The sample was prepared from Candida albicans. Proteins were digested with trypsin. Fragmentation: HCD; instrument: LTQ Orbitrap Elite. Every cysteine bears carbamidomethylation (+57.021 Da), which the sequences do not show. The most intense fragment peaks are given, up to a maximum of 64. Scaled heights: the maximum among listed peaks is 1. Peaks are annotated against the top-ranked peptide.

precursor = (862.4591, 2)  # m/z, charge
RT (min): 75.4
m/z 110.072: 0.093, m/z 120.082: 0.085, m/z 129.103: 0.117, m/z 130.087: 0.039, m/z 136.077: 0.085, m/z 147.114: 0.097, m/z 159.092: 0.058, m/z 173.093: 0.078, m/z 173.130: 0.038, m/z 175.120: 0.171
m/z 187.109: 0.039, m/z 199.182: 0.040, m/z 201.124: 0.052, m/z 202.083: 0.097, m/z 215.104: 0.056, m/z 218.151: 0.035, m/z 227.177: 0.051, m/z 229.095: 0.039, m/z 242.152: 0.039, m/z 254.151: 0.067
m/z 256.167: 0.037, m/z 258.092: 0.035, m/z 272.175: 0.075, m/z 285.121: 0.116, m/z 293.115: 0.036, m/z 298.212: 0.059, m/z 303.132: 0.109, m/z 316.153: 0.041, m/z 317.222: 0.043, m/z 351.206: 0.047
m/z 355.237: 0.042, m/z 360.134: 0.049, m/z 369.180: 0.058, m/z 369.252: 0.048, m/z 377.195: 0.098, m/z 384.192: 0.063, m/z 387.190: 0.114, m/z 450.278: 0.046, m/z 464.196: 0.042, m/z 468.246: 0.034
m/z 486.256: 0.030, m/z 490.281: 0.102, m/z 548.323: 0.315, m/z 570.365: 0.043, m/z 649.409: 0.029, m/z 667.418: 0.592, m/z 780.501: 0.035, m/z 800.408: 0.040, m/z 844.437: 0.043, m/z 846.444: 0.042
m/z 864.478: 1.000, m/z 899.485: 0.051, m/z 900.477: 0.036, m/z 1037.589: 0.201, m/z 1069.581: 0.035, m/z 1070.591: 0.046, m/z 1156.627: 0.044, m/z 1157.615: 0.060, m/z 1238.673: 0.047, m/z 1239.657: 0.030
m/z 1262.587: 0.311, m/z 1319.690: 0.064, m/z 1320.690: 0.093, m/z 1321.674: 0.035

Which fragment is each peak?
129.103 (y1-H2O); 130.087 (y1-NH3); 147.114 (y1); 173.093 (b2); 201.124 (y2-NH3); 218.151 (y2); 254.151 (b3-H2O); 256.167 (internal GVV); 316.153 (internal TVD); 317.222 (y3); 351.206 (internal PPGV); 369.180 (b4-H2O); 387.190 (b4); 450.278 (internal PPGVV); 468.246 (b5-H2O); 486.256 (b5); 570.365 (y6); 667.418 (y7); 780.501 (y8); 1037.589 (y10); 1238.673 (y12)

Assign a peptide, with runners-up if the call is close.
ATVDVSNPCIPPGVVAK
Est. probability: 0.99
Alternatives: -